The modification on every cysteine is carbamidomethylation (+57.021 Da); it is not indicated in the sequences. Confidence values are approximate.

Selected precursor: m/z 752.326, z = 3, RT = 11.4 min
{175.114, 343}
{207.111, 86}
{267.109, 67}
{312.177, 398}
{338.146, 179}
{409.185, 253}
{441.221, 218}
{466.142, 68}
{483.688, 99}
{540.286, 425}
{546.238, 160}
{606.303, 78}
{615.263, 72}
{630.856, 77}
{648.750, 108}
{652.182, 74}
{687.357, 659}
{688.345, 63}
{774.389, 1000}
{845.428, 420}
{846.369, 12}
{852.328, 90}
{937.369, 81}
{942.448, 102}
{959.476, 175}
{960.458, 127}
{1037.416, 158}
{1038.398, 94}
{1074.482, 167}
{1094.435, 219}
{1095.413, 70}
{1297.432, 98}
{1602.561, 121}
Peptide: AEHAHSMSDAGSDNASFVEHR, 99%
Modified residues: none | Formula: C91H135N31O35S | Bond coverage: 14 of 20 | Source protein: PH domain-containing protein (SMACR_01261, A0A8S8ZXG5) | Stretches of unproven order: A1-H3, S6-D9, H20-R21
What each peak is:
y6	774.389
y5	687.357
y4	540.286
y7	845.428
y2	312.177
b4	409.185
b11	1094.435
y3	441.221
b3	338.146
y8	959.476
y9	1074.482
b5	546.238
b10	1037.416
b13^2	648.750
y8-NH3	942.448
b9^2	483.688
b6-H2O	615.263
internal-EH	267.109
y16-H2O^2	846.369

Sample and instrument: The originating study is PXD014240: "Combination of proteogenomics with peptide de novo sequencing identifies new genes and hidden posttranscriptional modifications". Organism: Sordaria macrospora. Experimental condition: strain: R19027 (wild type); genotype: wild type; genome: PRJNA391581; material: mycelium; time: 7 days; medium: BMM liquid medium; method: trypsin digestion, pH 8. The proteins underwent trypsin digestion.